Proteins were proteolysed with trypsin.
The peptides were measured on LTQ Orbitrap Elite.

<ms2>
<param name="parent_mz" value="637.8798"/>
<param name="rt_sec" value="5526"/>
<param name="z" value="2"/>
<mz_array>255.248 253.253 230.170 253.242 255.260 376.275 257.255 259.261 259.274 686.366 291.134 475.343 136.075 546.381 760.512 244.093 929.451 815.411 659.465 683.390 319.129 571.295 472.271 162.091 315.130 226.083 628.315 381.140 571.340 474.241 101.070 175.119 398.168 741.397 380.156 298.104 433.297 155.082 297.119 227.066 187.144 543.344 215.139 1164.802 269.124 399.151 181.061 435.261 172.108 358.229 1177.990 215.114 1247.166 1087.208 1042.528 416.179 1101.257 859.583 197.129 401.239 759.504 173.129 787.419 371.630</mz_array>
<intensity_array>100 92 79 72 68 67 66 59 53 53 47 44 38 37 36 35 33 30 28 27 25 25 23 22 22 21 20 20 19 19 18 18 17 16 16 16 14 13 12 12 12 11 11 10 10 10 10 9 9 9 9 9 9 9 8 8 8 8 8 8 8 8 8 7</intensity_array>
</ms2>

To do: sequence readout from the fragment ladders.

Neutral mass 1273.745 Da (precursor m/z 637.8798, 2+).

y ladder, starting at 19.018 for water plus a proton, read from the C-terminus:
y1 376.275: +357.257 = K(+229.16)
y2 475.343: +99.068 = V
y3 546.381: +71.038 = A
y4 659.465: +113.084 = L/I
y5 760.512: +101.047 = T
y6 859.583: +99.071 = V
Last y ion to MH+: 415.17 = a stretch of undetermined residues

The b ions, taken from the N-terminus, build up from a proton (1.007):
b2 244.093: +243.086 = possibly D + Q, or E + N, or G + W (order not shown)
b3 315.130: +71.037 = A
b4 416.179: +101.049 = T

Combined: [243.086]ATVTLAVK[TMT6plex]. These steps give only the mass of each gap. Mass does not tell L from I, so L stands for either.

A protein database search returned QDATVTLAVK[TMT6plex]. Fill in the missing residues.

243.086 = QD (calculated 243.086)
Calculated mass 1273.744 Da; observed 1273.745 Da.

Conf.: 99%
Interpreted peaks: 101.07 = a(1); 226.08 = b(2)-H2O; 227.07 = b(2)-NH3; 230.17 = tag ion; 244.09 = b(2); 297.12 = b(3)-H2O; 298.10 = b(3)-NH3; 315.13 = b(3); 376.28 = y(1); 398.17 = b(4)-H2O; 399.15 = b(4)-NH3; 416.18 = b(4); 475.34 = y(2); 546.38 = y(3); 659.47 = y(4); 760.51 = y(5); 859.58 = y(6)